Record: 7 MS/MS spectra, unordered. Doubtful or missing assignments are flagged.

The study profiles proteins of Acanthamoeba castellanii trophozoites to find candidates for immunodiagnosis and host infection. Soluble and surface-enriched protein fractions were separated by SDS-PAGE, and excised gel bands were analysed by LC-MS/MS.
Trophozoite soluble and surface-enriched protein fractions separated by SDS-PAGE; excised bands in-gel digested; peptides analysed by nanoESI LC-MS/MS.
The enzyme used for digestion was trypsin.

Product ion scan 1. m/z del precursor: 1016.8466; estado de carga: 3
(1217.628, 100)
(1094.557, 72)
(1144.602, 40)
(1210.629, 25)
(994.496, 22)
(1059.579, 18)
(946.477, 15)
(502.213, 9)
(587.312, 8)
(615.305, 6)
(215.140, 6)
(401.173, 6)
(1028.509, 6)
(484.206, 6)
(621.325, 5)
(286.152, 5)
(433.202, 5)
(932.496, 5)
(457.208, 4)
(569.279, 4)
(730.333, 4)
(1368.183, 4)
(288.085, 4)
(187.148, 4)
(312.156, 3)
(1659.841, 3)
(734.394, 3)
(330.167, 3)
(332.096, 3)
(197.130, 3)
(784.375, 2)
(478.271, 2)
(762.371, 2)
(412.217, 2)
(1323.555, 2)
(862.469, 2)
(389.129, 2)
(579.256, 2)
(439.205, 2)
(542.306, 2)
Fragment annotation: {"187.148": "a2", "197.130": "b2-H2O", "215.140": "b2", "286.152": "int ER", "312.156": "b3-H2O", "330.167": "b3", "389.129": "int TDDG", "401.173": "int ERD", "478.271": "y4", "484.206": "b5-H2O", "502.213": "b5", "615.305": "b6", "621.325": "y5", "762.371": "b7", "994.496": "y17++", "1059.579": "y9", "1094.557": "y19++", "1217.628": "y21++"}
Possible peptides:
1) ITDDGLFVTVVNSIERDDIPVEE(me)GFVR 35%
Observed mass: 3047.518 Da

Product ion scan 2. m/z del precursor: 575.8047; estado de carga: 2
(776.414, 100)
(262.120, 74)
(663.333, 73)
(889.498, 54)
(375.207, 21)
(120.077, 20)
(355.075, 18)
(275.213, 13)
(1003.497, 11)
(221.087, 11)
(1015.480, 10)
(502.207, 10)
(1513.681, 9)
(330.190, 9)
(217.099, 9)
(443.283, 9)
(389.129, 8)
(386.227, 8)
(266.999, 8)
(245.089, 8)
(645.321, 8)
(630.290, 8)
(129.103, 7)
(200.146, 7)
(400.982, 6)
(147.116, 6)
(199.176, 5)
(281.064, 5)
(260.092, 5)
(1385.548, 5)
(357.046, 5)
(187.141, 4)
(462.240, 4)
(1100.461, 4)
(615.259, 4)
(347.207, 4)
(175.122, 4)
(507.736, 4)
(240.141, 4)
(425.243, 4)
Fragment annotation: nothing assigned
Possible peptides: no reliable match
Observed mass: 1149.595 Da

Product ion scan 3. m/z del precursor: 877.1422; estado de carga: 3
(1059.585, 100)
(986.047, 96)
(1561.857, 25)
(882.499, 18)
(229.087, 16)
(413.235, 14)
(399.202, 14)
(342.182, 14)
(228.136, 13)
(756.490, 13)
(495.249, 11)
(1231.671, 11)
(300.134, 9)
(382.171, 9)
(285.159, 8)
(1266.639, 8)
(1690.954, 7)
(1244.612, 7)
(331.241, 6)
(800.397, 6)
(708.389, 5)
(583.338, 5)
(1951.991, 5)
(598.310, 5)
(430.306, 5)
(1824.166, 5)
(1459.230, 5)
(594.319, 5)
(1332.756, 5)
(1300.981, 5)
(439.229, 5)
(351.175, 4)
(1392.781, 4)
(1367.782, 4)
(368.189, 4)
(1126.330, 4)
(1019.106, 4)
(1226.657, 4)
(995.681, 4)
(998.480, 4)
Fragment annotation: nothing assigned
Possible peptides: no confident match
Observed mass: 2628.405 Da

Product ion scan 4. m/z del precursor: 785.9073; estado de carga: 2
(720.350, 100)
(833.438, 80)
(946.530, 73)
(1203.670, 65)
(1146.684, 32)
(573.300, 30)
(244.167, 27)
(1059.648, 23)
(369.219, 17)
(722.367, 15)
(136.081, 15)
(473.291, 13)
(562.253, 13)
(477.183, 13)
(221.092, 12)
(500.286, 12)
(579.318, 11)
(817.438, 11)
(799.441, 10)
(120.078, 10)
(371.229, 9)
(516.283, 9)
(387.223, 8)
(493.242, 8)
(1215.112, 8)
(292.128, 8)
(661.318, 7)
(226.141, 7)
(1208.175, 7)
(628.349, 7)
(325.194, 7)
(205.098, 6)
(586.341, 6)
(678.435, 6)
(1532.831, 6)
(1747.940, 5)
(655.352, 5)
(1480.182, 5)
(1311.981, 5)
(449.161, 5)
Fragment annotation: {"120.078": "imm. F", "205.098": "int GF", "221.092": "b2", "244.167": "y2", "292.128": "int FGS", "369.219": "y3-H2O", "371.229": "int GSLL", "387.223": "y3", "720.350": "y6", "833.438": "y7", "946.530": "y8", "1203.670": "y11"}
Possible peptides:
1) YGFGSLLIFGEE(me)PK 90%
Molecular formula: C76H111N15O21; Calculated mass: 1569.8079 Da; Bonds covered: 7 of 13; Observed mass: 1569.800 Da

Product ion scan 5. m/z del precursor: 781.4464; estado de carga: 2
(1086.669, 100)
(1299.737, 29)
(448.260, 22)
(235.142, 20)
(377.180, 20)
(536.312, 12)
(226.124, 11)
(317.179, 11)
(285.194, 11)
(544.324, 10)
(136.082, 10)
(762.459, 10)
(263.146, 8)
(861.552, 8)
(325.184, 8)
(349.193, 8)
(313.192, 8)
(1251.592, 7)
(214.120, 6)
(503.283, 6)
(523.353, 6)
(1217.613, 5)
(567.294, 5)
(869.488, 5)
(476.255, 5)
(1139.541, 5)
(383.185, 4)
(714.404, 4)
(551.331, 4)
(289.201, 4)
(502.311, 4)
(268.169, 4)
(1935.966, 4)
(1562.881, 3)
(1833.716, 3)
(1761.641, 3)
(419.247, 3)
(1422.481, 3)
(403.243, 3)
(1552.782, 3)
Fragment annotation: nothing assigned
Possible peptides: no peptide assigned
Observed mass: 1560.878 Da

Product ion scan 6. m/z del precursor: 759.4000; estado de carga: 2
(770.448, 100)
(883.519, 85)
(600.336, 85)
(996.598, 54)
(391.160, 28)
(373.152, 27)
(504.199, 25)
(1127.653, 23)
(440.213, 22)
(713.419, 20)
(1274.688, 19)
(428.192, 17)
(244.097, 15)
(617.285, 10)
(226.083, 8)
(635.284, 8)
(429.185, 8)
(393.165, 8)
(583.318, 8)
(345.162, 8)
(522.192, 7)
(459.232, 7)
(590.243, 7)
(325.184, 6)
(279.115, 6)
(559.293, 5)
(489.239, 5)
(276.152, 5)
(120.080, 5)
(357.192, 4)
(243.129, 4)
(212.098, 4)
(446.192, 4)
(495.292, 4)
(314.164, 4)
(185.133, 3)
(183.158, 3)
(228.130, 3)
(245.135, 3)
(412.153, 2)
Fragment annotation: nothing assigned
Possible peptides: none found
Observed mass: 1516.785 Da

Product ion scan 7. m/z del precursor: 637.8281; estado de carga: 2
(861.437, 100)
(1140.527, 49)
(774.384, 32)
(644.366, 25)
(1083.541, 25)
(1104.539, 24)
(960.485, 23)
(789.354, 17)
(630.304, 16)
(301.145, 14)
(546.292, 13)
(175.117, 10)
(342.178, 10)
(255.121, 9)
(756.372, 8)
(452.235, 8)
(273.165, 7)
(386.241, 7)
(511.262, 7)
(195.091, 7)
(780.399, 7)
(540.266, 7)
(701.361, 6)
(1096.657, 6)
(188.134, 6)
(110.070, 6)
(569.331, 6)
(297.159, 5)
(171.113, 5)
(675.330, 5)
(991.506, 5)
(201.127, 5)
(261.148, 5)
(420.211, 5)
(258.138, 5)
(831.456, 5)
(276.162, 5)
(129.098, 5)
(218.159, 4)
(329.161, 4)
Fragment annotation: {"171.113": "b2", "175.117": "y1", "258.138": "b3", "297.159": "b4-H2O", "301.145": "y2-NH3", "546.292": "y4", "630.304": "b7", "756.372": "y6-H2O", "774.384": "y6", "861.437": "y7", "960.485": "y8", "1104.539": "y10"}
Possible peptides:
1) IGSGVSEVEVE(me)R 50%
2) IGSGVSEVE(me)VER 35%
Same sequence; the site is what is uncertain.
Observed mass: 1273.642 Da